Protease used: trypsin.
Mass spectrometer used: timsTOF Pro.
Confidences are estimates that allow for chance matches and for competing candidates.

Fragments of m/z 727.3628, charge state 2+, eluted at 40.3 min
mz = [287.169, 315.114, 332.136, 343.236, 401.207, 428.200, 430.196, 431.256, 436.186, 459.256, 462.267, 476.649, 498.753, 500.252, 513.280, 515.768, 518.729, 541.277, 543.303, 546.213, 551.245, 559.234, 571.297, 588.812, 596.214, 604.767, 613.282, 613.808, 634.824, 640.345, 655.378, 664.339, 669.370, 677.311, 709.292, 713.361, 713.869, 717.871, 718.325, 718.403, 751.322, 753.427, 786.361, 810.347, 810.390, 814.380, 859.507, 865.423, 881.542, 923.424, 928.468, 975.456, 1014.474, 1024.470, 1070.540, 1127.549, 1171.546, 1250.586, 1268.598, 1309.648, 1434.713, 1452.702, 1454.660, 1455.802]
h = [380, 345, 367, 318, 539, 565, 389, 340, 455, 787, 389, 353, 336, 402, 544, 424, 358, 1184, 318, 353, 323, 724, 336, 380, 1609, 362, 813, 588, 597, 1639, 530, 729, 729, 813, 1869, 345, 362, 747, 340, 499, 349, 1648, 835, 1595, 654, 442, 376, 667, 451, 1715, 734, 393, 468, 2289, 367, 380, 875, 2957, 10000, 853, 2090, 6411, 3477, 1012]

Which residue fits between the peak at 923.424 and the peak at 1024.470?
A gap of 101.046 fits threonine (T), residue mass 101.048.

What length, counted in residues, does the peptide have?
A total of 12 residues.

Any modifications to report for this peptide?
Yes: carbamidomethylation on C9 and carbamidomethylation on C10.

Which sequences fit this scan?
  GKPFTLTIC(cam)C(cam)EK (0.99)

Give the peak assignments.
436.186 y3; 596.214 y4; 709.292 y5; 810.347 y6; 923.424 y7; 1024.470 y8; 1171.546 y9; 1268.598 y10; 1250.586 y10-H2O; 513.280 b5-H2O; 459.256 int. PFTL

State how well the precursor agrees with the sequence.
The theoretical value, m/z 727.3625, yields a relative error of +0.4 ppm.